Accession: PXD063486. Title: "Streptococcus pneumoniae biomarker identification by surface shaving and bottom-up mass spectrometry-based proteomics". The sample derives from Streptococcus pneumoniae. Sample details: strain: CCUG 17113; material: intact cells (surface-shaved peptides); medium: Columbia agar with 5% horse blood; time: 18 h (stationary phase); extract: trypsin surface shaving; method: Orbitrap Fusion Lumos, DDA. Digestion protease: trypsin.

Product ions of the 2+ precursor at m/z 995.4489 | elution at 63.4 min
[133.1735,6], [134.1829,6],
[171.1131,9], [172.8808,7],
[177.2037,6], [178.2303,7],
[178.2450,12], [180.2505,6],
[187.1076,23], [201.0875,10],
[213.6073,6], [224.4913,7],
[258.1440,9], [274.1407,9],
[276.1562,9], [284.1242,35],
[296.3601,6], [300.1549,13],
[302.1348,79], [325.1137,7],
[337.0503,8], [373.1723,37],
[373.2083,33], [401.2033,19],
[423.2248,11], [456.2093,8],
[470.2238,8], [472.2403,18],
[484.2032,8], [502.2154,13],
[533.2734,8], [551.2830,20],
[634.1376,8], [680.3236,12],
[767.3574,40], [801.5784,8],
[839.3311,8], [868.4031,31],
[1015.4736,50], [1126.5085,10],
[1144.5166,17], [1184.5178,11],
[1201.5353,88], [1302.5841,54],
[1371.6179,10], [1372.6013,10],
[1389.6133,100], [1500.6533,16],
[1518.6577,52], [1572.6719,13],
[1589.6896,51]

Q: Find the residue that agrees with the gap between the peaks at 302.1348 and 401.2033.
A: The match is valine (V): gap 99.0685, residue mass 99.0684.

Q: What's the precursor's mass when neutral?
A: 1988.883 Da, calculated as (m/z − 1.00728) × 2.

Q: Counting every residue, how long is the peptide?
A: Peptide length = 18 residues.

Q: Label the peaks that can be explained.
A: VA internal = 171.1131; b2 = 187.1076; AE internal = 201.0875; y2-H2O = 258.1440; a3 = 274.1407; y2 = 276.1562; b3-H2O = 284.1242; VAE internal = 300.1549; b3 = 302.1348; SDVA internal = 373.1723; a4 = 373.2083; b4 = 401.2033; y3 = 423.2248; b5 = 472.2403; y4-H2O = 533.2734; y4 = 551.2830; y5 = 680.3236; y6 = 767.3574; y7 = 868.4031; y8 = 1015.4736; y9-H2O = 1126.5085; y9 = 1144.5166; y10-NH3 = 1184.5178; y10 = 1201.5353; y11 = 1302.5841; y12-H2O = 1371.6179; y12-NH3 = 1372.6013; y12 = 1389.6133; y13-H2O = 1500.6533; y13 = 1518.6577; y14-NH3 = 1572.6719; y14 = 1589.6896

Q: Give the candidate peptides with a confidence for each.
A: {"VSDVAESTGEFTSEQFEK": "very high"}

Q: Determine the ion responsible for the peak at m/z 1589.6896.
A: m/z 1589.6896 is assigned as y14, that is, the last 14 residues (AESTGEFTSEQFEK), charge 1+.

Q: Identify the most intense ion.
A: The ion observed at m/z 1389.6133 is y12. It represents the last 12 residues (STGEFTSEQFEK), charge 1+.